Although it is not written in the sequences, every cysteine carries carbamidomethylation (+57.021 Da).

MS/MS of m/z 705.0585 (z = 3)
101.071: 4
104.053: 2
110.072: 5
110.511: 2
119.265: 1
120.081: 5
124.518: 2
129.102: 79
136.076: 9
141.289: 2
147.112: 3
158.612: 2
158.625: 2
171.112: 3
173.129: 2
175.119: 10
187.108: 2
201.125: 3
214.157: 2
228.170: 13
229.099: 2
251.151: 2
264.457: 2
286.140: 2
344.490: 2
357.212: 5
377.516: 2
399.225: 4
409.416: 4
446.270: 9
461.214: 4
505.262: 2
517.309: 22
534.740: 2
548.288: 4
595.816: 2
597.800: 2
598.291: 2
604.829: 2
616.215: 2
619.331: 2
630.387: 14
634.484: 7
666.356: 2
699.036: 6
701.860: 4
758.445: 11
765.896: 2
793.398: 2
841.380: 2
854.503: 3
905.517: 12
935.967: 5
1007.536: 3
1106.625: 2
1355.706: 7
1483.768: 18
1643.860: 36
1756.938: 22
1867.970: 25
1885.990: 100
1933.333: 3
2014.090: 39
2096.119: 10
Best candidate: VKEILQCHSLFQIALASR
Estimated confidence: near certain, 99%
PTMs: only the fixed ones
Calculated mass: 2112.1514 Da
Mass error: +1.1 ppm
From protein: Rho guanine nucleotide exchange factor 10 (ARHGEF10, O15013)
Protein's organism: Homo sapiens
Observed mass: 2112.154 Da
Order taken from the database: C7-S9, L15-S17
Fragment matches:
101.07 imm Q
110.07 imm H
120.08 imm F
175.12 y1
228.17 b2
357.21 b3
446.27 y4
517.31 y5
548.29 b9^2+
595.82 b10-18^2+
604.83 b10^2+
630.39 y6
701.86 y12^2+
758.45 y7
765.90 y13^2+
905.52 y8
1007.54 y17^2+
1355.71 b11
1483.77 b12
1643.86 y14
1756.94 y15
1867.97 y16-18
1885.99 y16
2014.09 y17

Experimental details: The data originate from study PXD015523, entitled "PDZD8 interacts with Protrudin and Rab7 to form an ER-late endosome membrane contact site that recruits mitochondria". The sample under study is from Homo sapiens. DSP-crosslinked HCT116 lysates; antibody pull-down on protein G magnetic beads, on-column trypsin digestion, C18 StageTips; 50 cm PepMap column, 140 min gradient, Q Exactive Plus, data-dependent top-10 HCD; MaxQuant/Andromeda peak lists. The sample: strain: HCT116; material: cells; treatment: DSP crosslinking; extract: immunoprecipitation, on-bead tryptic digest. Peptides were generated by digestion with trypsin. Acquired on Q Exactive Plus. The software merged each recognised isotope cluster into one peak at charge 1.